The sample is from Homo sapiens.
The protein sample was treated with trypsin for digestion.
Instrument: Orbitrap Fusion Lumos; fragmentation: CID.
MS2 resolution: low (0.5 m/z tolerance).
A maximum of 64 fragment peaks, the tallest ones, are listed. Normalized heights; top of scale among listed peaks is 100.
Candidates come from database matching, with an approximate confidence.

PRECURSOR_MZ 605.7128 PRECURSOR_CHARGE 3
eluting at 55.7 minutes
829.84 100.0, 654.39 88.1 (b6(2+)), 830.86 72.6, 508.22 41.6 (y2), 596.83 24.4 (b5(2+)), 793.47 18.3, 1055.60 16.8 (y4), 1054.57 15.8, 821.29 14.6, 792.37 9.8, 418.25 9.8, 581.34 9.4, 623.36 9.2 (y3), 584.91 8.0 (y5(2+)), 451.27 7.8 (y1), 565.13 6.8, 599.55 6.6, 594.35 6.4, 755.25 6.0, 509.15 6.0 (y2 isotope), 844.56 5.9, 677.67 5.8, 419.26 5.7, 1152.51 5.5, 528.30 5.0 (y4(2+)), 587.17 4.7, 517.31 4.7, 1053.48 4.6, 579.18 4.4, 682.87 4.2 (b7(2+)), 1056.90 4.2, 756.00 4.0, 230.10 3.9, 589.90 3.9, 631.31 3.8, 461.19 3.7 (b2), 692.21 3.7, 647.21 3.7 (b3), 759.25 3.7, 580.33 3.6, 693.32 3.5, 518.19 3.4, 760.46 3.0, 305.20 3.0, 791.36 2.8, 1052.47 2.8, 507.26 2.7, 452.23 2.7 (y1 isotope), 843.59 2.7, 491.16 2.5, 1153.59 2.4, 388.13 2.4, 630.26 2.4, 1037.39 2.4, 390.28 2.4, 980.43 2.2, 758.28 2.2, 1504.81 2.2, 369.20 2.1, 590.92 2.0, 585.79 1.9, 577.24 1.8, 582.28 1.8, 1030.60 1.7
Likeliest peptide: (+304.21)-GVWLK(+304.21)N(+0.98)GK(+304.21) (99%)
Modified residues: a TMTpro tag on the N-terminus, a TMTpro tag on K5, deamidation on N6 and a TMTpro tag on K8
Molecular formula: C66[13C]21H142N14[15N]6O20
Monoisotopic mass: 1814.1236 Da
Precursor error: -3.9 ppm
Matched intensity: 35%
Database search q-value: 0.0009
Protein: Myosin-binding protein C, cardiac-type (MYBPC3, Q14896)
Location: 575-582
Organism: Homo sapiens
Observed mass: 1814.117 Da